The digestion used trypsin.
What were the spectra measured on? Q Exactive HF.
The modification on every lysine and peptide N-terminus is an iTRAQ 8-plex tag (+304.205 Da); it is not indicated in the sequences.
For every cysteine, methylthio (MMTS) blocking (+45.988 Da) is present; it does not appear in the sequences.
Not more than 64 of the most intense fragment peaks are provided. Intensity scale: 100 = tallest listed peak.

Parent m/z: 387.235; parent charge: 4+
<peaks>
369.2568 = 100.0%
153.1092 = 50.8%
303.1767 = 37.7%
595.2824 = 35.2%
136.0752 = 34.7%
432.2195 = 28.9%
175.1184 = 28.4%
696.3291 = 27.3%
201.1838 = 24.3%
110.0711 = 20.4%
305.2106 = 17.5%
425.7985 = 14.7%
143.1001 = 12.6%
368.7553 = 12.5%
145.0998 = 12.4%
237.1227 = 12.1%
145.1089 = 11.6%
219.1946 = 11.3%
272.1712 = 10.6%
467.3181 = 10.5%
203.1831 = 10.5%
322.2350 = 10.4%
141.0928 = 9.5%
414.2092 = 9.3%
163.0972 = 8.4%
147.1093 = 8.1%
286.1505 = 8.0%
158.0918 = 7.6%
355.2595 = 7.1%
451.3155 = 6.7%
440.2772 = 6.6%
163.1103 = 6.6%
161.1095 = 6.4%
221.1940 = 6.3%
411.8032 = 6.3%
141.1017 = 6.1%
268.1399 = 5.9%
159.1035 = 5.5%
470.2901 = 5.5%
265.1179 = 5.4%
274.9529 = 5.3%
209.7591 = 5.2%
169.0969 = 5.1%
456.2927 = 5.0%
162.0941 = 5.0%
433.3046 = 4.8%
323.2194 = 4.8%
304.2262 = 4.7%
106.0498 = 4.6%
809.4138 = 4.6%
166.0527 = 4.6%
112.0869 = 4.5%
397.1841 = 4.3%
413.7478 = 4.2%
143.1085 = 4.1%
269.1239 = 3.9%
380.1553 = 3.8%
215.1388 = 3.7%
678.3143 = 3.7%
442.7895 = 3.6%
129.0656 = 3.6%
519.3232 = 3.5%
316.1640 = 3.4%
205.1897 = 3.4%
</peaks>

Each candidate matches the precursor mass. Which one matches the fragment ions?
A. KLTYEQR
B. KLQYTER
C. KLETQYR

Best fit: A

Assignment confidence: firm
Peak annotations: 112.0869 -> R-NH3 immonium, 136.0752 -> Y immonium, 158.0918 -> y1-NH3, 175.1184 -> y1, 215.1388 -> LT internal, 237.1227 -> TY-CO internal, 265.1179 -> TY internal, 286.1505 -> y2-NH3, 303.1767 -> y2, 305.2106 -> tag ion, 369.2568 -> b1++, 414.2092 -> y3-H2O, 425.7985 -> b2++, 432.2195 -> y3, 467.3181 -> b3-H2O++, 595.2824 -> y4, 678.3143 -> y5-H2O, 696.3291 -> y5, 809.4138 -> y6